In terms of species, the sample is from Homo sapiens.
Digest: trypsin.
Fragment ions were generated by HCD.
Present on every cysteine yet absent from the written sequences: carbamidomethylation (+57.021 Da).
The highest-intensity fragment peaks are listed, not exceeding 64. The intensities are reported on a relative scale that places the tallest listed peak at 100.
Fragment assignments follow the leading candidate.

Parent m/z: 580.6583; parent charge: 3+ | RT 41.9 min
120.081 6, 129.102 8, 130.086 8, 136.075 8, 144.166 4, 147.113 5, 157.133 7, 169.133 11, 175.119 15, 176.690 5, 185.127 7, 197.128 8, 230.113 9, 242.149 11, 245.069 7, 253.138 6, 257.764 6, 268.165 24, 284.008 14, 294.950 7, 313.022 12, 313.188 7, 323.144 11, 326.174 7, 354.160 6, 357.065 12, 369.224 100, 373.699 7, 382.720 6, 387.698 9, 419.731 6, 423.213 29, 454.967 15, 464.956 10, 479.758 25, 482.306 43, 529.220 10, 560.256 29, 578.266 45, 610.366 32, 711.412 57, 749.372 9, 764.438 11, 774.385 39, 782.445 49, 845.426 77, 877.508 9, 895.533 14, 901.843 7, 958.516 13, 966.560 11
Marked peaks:
369.224 → y3
845.426 → b9
711.412 → y6
782.445 → y7
578.266 → b6
482.306 → y4
774.385 → b8
610.366 → y5
560.256 → b6-H2O
423.213 → b9 2+
479.758 → b10 2+
268.165 → internal PVA
175.119 → y1
895.533 → y8
958.516 → b10
323.144 → b3
169.133 → internal PV-CO
242.149 → internal QL
764.438 → y7-H2O
966.560 → y9
387.698 → b8 2+
877.508 → y8-H2O
230.113 → b5-H2O 2+
197.128 → internal PV
157.133 → internal AI-CO
185.127 → internal AI
382.720 → y7-H2O 2+
Peptide call: HGQPGTPVAIATQLPPR
Certainty: near certain, 99%
Lower-ranked matches: nothing close
PTMs: none; Elemental formula: C77H126N24O22; Calculated mass: 1738.9479 Da; Precursor error: +3.0 ppm; Explained intensity: 78%; Bond coverage: 10 of 16; Species: Homo sapiens; Measured neutral mass: 1738.953 Da; Stretches of unproven order: H1-Q3, P4-T6, P7-V8